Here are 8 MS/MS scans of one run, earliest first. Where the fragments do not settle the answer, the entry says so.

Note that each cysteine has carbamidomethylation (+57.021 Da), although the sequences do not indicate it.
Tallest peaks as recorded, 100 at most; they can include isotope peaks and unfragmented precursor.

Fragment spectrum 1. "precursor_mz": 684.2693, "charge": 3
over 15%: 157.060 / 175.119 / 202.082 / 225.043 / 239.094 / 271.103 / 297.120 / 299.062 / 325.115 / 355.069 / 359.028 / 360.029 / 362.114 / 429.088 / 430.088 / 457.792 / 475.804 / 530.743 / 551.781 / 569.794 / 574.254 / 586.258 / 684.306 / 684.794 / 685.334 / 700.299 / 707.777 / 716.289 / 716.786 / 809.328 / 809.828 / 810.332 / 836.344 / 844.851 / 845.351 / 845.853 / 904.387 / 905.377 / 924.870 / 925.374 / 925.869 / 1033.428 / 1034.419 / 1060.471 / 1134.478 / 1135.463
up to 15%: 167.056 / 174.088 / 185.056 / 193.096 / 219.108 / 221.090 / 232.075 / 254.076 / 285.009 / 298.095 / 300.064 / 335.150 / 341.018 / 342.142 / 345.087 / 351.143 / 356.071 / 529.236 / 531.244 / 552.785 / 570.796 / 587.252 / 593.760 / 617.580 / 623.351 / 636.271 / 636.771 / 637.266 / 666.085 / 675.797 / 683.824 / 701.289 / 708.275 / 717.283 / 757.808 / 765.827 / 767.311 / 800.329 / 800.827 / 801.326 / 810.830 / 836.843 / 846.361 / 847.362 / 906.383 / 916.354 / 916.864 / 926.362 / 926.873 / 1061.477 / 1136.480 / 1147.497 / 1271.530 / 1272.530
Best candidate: unassigned

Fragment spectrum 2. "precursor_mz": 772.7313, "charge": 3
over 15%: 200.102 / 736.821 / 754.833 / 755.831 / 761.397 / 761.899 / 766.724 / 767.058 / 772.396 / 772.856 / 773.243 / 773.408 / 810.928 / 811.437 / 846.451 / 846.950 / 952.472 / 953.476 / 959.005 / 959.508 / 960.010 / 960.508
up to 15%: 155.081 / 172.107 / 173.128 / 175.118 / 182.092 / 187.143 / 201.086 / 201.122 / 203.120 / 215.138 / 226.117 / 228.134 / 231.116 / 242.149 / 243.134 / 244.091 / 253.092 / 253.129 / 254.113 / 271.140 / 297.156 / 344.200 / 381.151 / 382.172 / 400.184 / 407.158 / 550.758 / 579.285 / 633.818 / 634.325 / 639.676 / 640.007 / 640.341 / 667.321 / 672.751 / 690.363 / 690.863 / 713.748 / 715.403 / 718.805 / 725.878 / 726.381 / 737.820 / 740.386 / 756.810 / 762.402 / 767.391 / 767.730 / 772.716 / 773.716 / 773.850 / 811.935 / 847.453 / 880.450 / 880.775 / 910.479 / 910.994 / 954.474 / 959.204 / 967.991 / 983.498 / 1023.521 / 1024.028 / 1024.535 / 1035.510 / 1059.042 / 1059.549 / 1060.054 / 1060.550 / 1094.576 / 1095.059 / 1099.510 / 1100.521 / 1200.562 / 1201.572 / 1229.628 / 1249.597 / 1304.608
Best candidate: QAAEPQAVAALPTYGR[+14.0157]GAGGFGGR, 0.80
Peak assignments:
* 172.107 = a2
* 175.118 = y1
* 182.092 = b2-18
* 200.102 = b2
* 201.086 = int. AE
* 226.117 = int. PQ
* 242.149 = int. AVA
* 253.129 = b3-18
* 254.113 = b3-17
* 271.140 = b3
* 297.156 = int. PQA
* 382.172 = b4-18
* 400.184 = b4
* 633.818 = y13^2
* 634.325 = y13^2 iso1
* 690.363 = y14^2
* 690.863 = y14^2 iso1
* 725.878 = y15^2
* 726.381 = y15^2 iso1
* 761.397 = y16^2
* 761.899 = y16^2 iso1
* 762.402 = y16^2 iso2
* 766.724 = parent-18^3
* 767.058 = parent-18^3 iso1
* 767.391 = parent-18^3 iso2
* 767.730 = parent-18^3 iso3
* 810.928 = y17^2
* 811.437 = y17^2 iso1
* 811.935 = y17^2 iso2
* 846.451 = y18^2
* 846.950 = y18^2 iso1
* 847.453 = y18^2 iso2
* 910.479 = y19^2
* 959.005 = y20^2
* 959.508 = y20^2 iso1
* 960.010 = y20^2 iso2
* 960.508 = y20^2 iso3
* 1023.521 = y21^2
* 1024.028 = y21^2 iso1
* 1024.535 = y21^2 iso2
* 1059.042 = y22^2
* 1059.549 = y22^2 iso1
* 1060.054 = y22^2 iso2
* 1060.550 = y22^2 iso3
* 1249.597 = y13-17

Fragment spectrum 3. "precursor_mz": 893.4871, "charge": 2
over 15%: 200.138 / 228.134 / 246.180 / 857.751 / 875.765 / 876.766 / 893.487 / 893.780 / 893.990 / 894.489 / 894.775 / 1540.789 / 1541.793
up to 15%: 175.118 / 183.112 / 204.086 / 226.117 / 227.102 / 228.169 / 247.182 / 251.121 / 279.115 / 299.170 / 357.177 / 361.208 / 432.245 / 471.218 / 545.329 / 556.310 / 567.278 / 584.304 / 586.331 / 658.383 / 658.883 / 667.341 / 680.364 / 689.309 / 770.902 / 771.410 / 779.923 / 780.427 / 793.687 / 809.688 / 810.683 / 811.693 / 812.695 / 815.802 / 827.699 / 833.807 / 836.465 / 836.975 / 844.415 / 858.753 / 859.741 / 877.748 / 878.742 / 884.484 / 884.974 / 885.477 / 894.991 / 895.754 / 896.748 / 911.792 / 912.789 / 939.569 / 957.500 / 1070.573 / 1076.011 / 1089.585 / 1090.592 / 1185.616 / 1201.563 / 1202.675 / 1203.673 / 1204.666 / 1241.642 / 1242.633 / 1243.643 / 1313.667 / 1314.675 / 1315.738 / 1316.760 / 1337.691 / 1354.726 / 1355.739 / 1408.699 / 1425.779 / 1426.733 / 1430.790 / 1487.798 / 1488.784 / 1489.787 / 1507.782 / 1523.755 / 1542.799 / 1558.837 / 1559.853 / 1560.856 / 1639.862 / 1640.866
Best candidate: none found

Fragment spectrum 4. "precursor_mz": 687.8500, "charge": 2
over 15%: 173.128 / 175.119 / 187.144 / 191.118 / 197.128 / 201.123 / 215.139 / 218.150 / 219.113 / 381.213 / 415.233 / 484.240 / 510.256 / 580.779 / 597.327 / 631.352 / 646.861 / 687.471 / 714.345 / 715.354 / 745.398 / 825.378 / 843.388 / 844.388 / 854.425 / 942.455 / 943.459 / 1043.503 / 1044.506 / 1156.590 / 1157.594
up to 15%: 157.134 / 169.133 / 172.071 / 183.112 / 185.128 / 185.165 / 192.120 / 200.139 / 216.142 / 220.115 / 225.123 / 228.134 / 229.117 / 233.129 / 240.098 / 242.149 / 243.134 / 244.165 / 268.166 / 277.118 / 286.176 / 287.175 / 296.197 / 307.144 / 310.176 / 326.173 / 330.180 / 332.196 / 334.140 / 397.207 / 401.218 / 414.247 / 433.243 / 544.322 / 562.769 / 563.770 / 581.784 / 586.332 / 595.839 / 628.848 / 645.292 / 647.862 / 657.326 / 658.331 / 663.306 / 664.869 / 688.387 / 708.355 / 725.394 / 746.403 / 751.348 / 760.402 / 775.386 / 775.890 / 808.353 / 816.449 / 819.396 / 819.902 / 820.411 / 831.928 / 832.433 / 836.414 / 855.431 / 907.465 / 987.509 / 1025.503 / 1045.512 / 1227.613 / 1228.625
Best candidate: unassigned

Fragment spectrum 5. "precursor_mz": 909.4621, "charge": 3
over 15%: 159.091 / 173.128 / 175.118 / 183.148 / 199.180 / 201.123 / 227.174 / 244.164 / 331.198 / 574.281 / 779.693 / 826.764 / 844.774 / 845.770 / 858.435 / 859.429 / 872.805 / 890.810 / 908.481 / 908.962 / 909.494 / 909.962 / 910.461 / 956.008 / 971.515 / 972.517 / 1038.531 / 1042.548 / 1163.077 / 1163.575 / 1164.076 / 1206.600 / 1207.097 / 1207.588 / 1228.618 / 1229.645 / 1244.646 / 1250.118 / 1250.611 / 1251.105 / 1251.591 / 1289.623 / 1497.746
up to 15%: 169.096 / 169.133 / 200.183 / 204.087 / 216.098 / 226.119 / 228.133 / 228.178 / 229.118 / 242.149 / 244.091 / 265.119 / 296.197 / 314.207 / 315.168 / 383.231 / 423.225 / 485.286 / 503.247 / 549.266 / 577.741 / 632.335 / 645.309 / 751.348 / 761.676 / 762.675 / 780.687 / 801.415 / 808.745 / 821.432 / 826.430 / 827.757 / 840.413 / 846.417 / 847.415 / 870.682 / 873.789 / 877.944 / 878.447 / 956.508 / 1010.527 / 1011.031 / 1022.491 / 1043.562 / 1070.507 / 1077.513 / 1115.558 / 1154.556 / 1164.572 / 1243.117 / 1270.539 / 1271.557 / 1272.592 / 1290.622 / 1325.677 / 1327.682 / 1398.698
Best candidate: LLSSPSDDVREQAVWALGNIAGDSPK at M+1, 0.99
Molecular formula: C118H189N33O41; Explained intensity: 56%
Peak assignments:
* 159.091 = Imm-W
* 173.128 = int. LS-28
* 199.180 = a2
* 200.183 = a2 iso1
* 201.123 = int. LS
* 227.174 = b2
* 228.133 = int. NI
* 228.178 = b2 iso1
* 242.149 = int. ALG
* 244.091 = int. AGD
* 244.164 = y2
* 296.197 = b3-18
* 314.207 = b3
* 331.198 = y3
* 383.231 = b4-18
* 503.247 = y5
* 574.281 = y6
* 801.415 = y8
* 840.413 = y9-18
* 858.435 = y9
* 877.944 = b16^2
* 878.447 = b16^2 iso1
* 956.008 = y18^2
* 956.508 = y18^2 iso1
* 971.515 = y10
* 972.517 = y10 iso1
* 1042.548 = y11
* 1154.556 = y22-17^2
* 1163.077 = y22^2
* 1163.575 = y22^2 iso1
* 1164.076 = y22^2 iso2
* 1164.572 = y22^2 iso3
* 1206.600 = y23^2
* 1207.097 = y23^2 iso1
* 1228.618 = y12
* 1250.118 = y24^2
* 1250.611 = y24^2 iso1
* 1251.105 = y24^2 iso2
* 1327.682 = y13
* 1398.698 = b13
* 1497.746 = b14

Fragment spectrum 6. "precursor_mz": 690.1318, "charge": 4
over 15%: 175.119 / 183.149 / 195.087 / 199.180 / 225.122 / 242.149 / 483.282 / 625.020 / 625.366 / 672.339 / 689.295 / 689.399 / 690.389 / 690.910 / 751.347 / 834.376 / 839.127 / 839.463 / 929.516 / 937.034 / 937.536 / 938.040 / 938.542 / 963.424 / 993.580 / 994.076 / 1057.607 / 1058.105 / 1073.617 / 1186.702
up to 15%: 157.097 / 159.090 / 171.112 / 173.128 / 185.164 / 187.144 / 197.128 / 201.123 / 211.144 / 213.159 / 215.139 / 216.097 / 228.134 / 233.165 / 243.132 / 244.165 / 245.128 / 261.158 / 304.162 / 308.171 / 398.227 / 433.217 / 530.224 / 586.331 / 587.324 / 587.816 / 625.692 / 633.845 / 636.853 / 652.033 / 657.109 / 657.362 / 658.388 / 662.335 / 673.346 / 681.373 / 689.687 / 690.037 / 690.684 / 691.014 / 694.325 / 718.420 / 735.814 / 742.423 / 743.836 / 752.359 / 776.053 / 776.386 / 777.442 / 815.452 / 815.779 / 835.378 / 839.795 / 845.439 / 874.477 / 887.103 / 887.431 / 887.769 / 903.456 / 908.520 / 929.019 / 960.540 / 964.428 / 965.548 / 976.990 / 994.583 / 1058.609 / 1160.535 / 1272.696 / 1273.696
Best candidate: LQADSQQIPLLRAEIDGLHQELLR at M+1, 0.90
Molecular formula: C120H202N36O38; Explained intensity: 37%
Peak assignments:
* 175.119 = y1
* 225.122 = b2-17
* 242.149 = b2
* 308.171 = int. GLH
* 398.227 = y6^2
* 483.282 = y8^2
* 625.020 = y16^3
* 658.388 = y5
* 815.452 = y21^3
* 839.127 = y22^3
* 839.463 = y22^3 iso1
* 839.795 = y22^3 iso2
* 908.520 = y7
* 937.034 = y16^2
* 937.536 = y16^2 iso1
* 938.040 = y16^2 iso2
* 938.542 = y16^2 iso3
* 965.548 = y8
* 993.580 = y17^2
* 994.076 = y17^2 iso1
* 994.583 = y17^2 iso2
* 1057.607 = y18^2
* 1058.105 = y18^2 iso1
* 1058.609 = y18^2 iso2

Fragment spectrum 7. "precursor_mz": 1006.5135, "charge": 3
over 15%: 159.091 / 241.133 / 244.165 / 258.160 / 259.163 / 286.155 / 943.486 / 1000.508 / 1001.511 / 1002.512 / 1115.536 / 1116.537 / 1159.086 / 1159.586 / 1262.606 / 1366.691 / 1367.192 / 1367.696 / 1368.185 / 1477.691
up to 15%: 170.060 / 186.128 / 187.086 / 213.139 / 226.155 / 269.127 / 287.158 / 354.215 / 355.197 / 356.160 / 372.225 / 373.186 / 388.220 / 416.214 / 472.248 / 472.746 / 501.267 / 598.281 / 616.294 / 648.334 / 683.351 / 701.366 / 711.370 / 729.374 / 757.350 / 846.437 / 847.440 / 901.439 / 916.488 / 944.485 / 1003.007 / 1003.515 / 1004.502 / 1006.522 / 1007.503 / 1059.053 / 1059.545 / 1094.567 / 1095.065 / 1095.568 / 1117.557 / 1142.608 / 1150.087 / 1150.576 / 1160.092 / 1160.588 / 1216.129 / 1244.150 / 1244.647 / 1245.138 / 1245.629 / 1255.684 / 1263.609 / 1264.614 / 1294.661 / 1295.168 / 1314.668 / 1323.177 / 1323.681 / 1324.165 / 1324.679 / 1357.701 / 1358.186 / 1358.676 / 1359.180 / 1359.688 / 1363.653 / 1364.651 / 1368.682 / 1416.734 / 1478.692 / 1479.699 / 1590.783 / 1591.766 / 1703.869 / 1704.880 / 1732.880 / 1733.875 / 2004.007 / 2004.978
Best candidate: none found

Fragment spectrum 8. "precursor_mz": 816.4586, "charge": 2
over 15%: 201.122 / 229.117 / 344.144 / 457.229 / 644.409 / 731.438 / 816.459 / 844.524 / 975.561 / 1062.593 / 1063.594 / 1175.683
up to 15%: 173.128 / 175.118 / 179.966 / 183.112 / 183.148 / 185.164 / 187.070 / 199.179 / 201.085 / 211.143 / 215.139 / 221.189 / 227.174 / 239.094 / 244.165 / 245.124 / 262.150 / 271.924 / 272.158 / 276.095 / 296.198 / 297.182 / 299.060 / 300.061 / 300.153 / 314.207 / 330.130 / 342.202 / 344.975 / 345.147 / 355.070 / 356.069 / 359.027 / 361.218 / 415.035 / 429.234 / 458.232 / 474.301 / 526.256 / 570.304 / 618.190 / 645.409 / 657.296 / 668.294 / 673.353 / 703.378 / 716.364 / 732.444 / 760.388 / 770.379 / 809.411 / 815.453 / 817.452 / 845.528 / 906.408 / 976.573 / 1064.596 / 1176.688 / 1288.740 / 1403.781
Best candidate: DLDLISMLSGLLVSR, 0.99
Molecular formula: C71H126N18O23S; Precursor error: +3.8 ppm; Explained intensity: 71%
Peak assignments:
* 175.118 = y1
* 199.179 = int. LI-28
* 201.122 = a2
* 227.174 = int. LI
* 229.117 = b2
* 245.124 = y2-17
* 262.150 = y2
* 296.198 = int. LIS-18
* 314.207 = int. LIS
* 342.202 = int. LDL
* 344.144 = b3
* 345.147 = b3 iso1
* 361.218 = y3
* 429.234 = a4
* 457.229 = b4
* 458.232 = b4 iso1
* 474.301 = y4
* 644.409 = y6
* 645.409 = y6 iso1
* 731.438 = y7
* 732.444 = y7 iso1
* 770.379 = b7-18
* 844.524 = y8
* 845.528 = y8 iso1
* 975.561 = y9
* 1062.593 = y10
* 1063.594 = y10 iso1
* 1064.596 = y10 iso2
* 1175.683 = y11
* 1176.688 = y11 iso1
* 1403.781 = y13

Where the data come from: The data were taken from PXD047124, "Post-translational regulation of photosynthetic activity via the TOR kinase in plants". Species: Nicotiana benthamiana. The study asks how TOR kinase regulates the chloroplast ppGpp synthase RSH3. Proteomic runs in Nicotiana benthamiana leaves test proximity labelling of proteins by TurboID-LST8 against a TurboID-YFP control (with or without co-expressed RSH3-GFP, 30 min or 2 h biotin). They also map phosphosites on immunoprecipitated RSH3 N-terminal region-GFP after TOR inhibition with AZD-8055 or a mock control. Experimental condition: material: leaf; treatment: AZD-8055 (TOR inhibitor); dose: 10 µM. The digesting enzyme was trypsin. Instrument used: Q Exactive. Fragmentation used: HCD.